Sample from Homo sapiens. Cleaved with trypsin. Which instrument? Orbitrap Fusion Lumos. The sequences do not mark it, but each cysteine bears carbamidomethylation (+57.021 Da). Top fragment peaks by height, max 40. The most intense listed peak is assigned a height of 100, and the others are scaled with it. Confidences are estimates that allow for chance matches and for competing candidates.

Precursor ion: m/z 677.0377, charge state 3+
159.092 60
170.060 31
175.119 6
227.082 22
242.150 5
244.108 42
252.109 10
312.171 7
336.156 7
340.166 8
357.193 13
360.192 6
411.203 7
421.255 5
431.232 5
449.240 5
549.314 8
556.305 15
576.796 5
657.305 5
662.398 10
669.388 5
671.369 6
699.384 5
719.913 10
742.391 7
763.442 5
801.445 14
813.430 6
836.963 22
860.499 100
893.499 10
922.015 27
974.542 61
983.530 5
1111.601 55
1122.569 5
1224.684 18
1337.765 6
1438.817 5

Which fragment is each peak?
159.09 -> W immonium, 175.12 -> y1, 242.15 -> LQ internal, 244.11 -> b2, 252.11 -> HN internal, 336.16 -> AYT internal, 357.19 -> b3, 421.26 -> y3, 449.24 -> LAYT internal, 549.31 -> y4, 556.31 -> y9²⁺, 576.80 -> b10-NH3²⁺, 662.40 -> y5, 669.39 -> y11²⁺, 671.37 -> precursor-NH3³⁺, 719.91 -> y12²⁺, 763.44 -> y6, 801.45 -> y13²⁺, 836.96 -> y14²⁺, 860.50 -> y7, 893.50 -> y15²⁺, 922.02 -> y16²⁺, 974.54 -> y8, 1111.60 -> y9, 1224.68 -> y10, 1337.77 -> y11, 1438.82 -> y12

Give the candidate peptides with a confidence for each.
WGLAYTLLHNPTLQVFR
Estimated probability: 0.99

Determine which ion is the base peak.
m/z 860.499: y7, the last 7 residues (PTLQVFR), charge 1+.

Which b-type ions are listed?
b2 and b3.

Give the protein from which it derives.
Receptor for retinol uptake STRA6 (STRA6, Q9BX79), residues 639 to 655.

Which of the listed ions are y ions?
y1, y3, y4, y5, y6, y7, y8, y9, y10, y11, y12, y13, y14, y15 and y16.